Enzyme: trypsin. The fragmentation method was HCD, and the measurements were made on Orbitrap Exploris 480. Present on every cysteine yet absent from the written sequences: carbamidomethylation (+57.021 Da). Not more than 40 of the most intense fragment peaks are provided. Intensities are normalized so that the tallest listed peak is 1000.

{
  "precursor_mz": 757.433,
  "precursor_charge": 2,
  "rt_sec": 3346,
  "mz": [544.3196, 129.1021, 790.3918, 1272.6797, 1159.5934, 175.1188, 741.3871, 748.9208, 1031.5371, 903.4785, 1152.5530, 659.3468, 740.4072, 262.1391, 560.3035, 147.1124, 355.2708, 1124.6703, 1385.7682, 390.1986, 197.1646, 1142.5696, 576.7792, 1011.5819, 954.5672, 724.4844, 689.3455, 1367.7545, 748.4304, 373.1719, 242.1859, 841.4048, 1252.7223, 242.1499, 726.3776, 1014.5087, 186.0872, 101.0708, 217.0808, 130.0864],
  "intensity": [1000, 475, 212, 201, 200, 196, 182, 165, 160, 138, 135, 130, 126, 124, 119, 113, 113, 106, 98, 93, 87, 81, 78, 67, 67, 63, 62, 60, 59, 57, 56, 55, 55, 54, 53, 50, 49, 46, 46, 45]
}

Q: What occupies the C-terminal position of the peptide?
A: It is lysine (K).

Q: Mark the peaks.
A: 101.0708: imm. Q, 129.1021: y1-H2O, 130.0864: y1-NH3, 147.1124: y1, 242.1499: int(IQ), 242.1859: b2, 262.1391: y2, 355.2708: b3, 373.1719: y3-NH3, 390.1986: y3, 560.3035: y5, 689.3455: y6, 748.4304: prec-H2O++, 748.9208: prec-NH3++, 790.3918: y7, 903.4785: y8, 954.5672: b8, 1011.5819: b9, 1014.5087: y9-NH3, 1031.5371: y9, 1124.6703: b10, 1142.5696: y10-NH3, 1159.5934: y10, 1252.7223: b11, 1272.6797: y11, 1367.7545: b12, 1385.7682: y12

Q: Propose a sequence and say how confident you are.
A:
#1 KLIQQITEGIQDK, probability 99%

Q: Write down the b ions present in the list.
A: b2, b3, b8, b9, b10, b11 and b12.

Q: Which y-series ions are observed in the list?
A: y1, y2, y3, y5, y6, y7, y8, y9, y10, y11 and y12.

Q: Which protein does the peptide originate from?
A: Ribosomal silencing factor RsfS (rsfS, A0A139LDI5, Bacteroides intestinalis), residues 6 to 18.

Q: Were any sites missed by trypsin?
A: n = 1; after K1.